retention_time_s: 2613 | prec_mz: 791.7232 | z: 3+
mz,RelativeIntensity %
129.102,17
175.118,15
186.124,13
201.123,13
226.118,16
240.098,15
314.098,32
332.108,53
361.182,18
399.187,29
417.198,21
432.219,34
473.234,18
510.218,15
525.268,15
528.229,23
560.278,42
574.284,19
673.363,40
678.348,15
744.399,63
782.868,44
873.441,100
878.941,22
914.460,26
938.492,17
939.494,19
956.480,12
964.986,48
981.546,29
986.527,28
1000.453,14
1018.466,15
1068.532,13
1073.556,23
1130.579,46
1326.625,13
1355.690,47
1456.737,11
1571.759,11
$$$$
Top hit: ESDITAGKDTPQGSIEALQAGER [99%]
PTMs: none
Observed mass: 2372.148 Da
Peak identities:
175.118: y1
186.124: internal GK
201.123: internal SI
226.118: internal PQ
314.098: b3-H2O
332.108: b3
361.182: y3
417.198: internal SDIT
432.219: y4
528.229: b5-H2O
560.278: y5
673.363: y6
678.348: y13²⁺
744.399: y7
873.441: y8
878.941: y17²⁺
914.460: y18²⁺
956.480: y19-NH3²⁺
964.986: y19²⁺
986.527: y9
1000.453: b10-H2O
1018.466: b10
1073.556: y10
1130.579: y11
1355.690: y13
1456.737: y14
1571.759: y15

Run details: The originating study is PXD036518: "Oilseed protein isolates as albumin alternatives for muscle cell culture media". The study tests bulk oilseed protein isolates from rapeseed, cottonseed and soybean as cheap replacements for recombinant albumin in serum-free media for bovine muscle stem cells. The isolates were characterized by shotgun proteomics to relate their protein composition to their function in culture. Experimental condition: organism: Glycine max; material: soybean protein isolate; extract: alkaline extraction, acid precipitation, soluble at pH 7.2, ultrafiltration 3 kDa. The enzyme used for digestion was trypsin. Spectra were acquired by HCD fragmentation; the instrument was Orbitrap Exploris 480.